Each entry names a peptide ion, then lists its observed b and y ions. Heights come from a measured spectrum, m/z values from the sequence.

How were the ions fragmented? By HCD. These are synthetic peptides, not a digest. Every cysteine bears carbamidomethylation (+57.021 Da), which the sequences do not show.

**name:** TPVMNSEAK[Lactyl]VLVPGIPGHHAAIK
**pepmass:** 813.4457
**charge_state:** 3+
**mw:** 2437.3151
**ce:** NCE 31
Product m/z|Intensity|ion
147.113|632|y1
199.108|141|b2
260.197|70|y2
298.176|157|b3
331.234|63|y3
338.698|20|y6++
402.271|11|y4
415.735|401|y8++
429.217|368|b4
500.788|21|y10++
515.747|499|b9++
539.330|121|y5
543.260|110|b5
549.314|355|y11++
565.282|217|b10++
598.849|33|y12++
630.292|296|b6
676.389|50|y6
733.410|56|y7
759.334|64|b7
830.371|116|b8
830.463|959|y8
943.547|7|y9
948.539|30|y18++
950.503|175|b18++
1000.569|52|y10
1005.560|12|y19++
1030.487|372|b9
1097.621|999|y11
1129.556|418|b10
1146.612|60|b22++
1196.690|98|y12
1242.640|184|b11
1309.774|71|y13
//

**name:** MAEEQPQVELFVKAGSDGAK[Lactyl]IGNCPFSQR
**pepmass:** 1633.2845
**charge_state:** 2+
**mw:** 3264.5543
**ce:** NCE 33
Product m/z|Intensity|ion
175.119|365|y1
303.178|177|y2
390.210|365|y3
634.331|999|y5
965.426|219|y8
1665.765|235|y15
//

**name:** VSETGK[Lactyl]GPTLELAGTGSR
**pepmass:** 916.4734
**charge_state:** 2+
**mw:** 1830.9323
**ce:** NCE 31
Product m/z|Intensity|ion
175.119|618|y1
187.108|48|b2
316.150|135|b3
319.172|117|y3
417.198|133|b4
420.220|82|y4
474.219|64|b5
477.242|320|y5
548.279|457|y6
551.299|105|y11++
579.809|49|y12++
586.296|54|b11++
661.363|286|y7
731.357|70|b7
790.405|238|y8
823.423|13|y16++
828.410|22|b8
903.489|154|y9
1101.590|590|y11
1158.611|999|y12
1358.727|100|y13
1415.749|153|y14
1516.797|34|y15
//

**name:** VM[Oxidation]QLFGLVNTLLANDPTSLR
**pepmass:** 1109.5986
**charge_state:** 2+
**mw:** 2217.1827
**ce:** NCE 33
Product m/z|Intensity|ion
175.119|146|y1
247.111|220|b2
375.170|235|b3
375.235|22|y3
488.254|43|b4
573.336|999|y5
688.362|39|y6
692.344|21|b6
802.405|39|y7
805.428|31|b7
873.442|124|y8
986.527|125|y9
1099.611|56|y10
1200.658|67|y11
1314.701|226|y12
1413.770|156|y13
1526.854|41|y14
1583.875|216|y15
1730.944|101|y16
1844.028|22|y17
//

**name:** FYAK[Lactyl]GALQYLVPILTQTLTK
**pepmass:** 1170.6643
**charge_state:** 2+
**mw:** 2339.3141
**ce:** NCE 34
Product m/z|Intensity|ion
147.113|117|y1
248.160|81|y2
311.139|343|b2
361.245|56|y3
382.176|148|b3
462.292|139|y4
582.292|49|b4
590.351|118|y5
639.314|48|b5
691.398|295|y6
710.351|113|b6
804.483|194|y7
823.435|47|b7
851.511|55|y15++
1014.619|999|y9
1113.688|205|y10
1114.557|36|b9
1226.772|87|y11
1389.835|88|y12
1517.894|62|y13
//

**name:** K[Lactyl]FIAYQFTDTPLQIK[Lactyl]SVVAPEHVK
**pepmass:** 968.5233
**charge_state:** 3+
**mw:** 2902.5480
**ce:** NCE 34
Product m/z|Intensity|ion
147.113|408|y1
348.192|666|b2
383.240|234|y3
461.276|589|b3
609.336|994|y5
680.373|516|y6
695.376|243|b5
779.441|470|y7
859.496|232|y15++
965.541|999|y9
1165.658|596|y10
//

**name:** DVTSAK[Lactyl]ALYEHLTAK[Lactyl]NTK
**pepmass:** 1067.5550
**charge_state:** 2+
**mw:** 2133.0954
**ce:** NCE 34
Product m/z|Intensity|ion
147.113|216|y1
215.103|513|b2
248.160|251|y2
316.150|390|b3
362.203|415|y3
403.182|85|b4
474.219|204|b5
562.320|369|y4
633.357|449|y5
674.336|220|b6
695.372|75|y11++
730.891|107|y12++
734.404|751|y6
745.373|310|b7
830.949|223|y13++
847.488|456|y7
858.457|178|b8
866.467|39|y14++
909.983|119|y15++
960.507|201|y16++
984.547|622|y8
1113.590|554|y9
1276.653|999|y10
1287.622|183|b11
1389.737|691|y11
1400.706|66|b12
1460.774|938|y12
1501.753|93|b13
1572.790|69|b14
1660.891|325|y13
1731.928|87|y14
1772.906|80|b15
1818.960|87|y15
//

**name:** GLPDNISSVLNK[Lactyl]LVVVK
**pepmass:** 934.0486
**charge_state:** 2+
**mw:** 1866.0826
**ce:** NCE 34
Product m/z|Intensity|ion
147.113|177|y1
171.113|27|b2
246.181|154|y2
345.250|210|y3
444.318|184|y4
497.235|67|b5
557.402|108|y5
610.320|92|b6
757.518|101|y6
848.996|66|y15++
871.561|220|y7
984.645|372|y8
1083.714|189|y9
1170.746|293|y10
1257.778|999|y11
1370.862|138|y12
1484.905|87|y13
1599.932|62|y14
1696.984|27|y15
//

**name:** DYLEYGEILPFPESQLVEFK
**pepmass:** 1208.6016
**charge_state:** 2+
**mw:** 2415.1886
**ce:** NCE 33
Product m/z|Intensity|ion
147.113|191|y1
279.098|999|b2
294.181|218|y2
392.182|399|b3
521.224|257|b4
850.467|235|y7
870.352|208|b7
1076.562|608|y9
1320.683|776|y11
1433.767|310|y12
//

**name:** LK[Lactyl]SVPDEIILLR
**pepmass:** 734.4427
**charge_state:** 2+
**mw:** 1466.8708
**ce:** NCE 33
Product m/z|Intensity|ion
175.119|133|y1
288.203|55|y2
314.207|294|b2
401.239|207|b3
401.287|19|y3
484.792|32|y8++
500.308|13|b4
514.371|28|y4
534.327|14|y9++
627.455|48|y5
756.498|124|y6
871.525|28|y7
968.578|999|y8
1067.646|169|y9
1154.678|681|y10
//

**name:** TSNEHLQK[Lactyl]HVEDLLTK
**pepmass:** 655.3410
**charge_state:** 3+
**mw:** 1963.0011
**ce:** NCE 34
Product m/z|Intensity|ion
147.113|599|y1
189.087|174|b2
248.160|675|y2
285.119|46|b5++
303.130|44|b3
361.245|150|y3
432.173|64|b4
474.329|237|y4
477.766|139|y8++
505.749|46|b8++
569.231|135|b5
574.278|402|b9++
577.824|115|y9++
589.356|85|y5
623.812|93|b10++
641.854|33|y10++
682.315|190|b6
688.334|121|b11++
698.396|136|y11++
718.398|347|y6
745.847|999|b12++
766.925|264|y12++
802.389|350|b13++
810.374|197|b7
817.467|366|y7
831.446|94|y13++
858.931|46|b14++
888.468|155|y14++
909.455|159|b15++
931.984|82|y15++
954.525|228|y8
1010.490|268|b8
1147.549|78|b9
1154.642|64|y9
1282.700|80|y10
1395.784|45|y11
//

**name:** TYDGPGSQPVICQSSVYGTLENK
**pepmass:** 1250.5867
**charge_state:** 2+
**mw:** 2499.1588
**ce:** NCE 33
Product m/z|Intensity|ion
147.113|327|y1
261.156|328|y2
503.282|320|y4
824.415|664|y7
1010.515|251|y9
1385.637|797|y12
1498.721|526|y13
1694.842|999|y15
//

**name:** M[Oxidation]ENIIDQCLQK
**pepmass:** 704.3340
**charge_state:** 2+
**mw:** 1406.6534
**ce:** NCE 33
Product m/z|Intensity|ion
147.113|999|y1
275.171|270|y2
277.085|900|b2
388.255|249|y3
391.128|959|b3
504.212|308|b4
//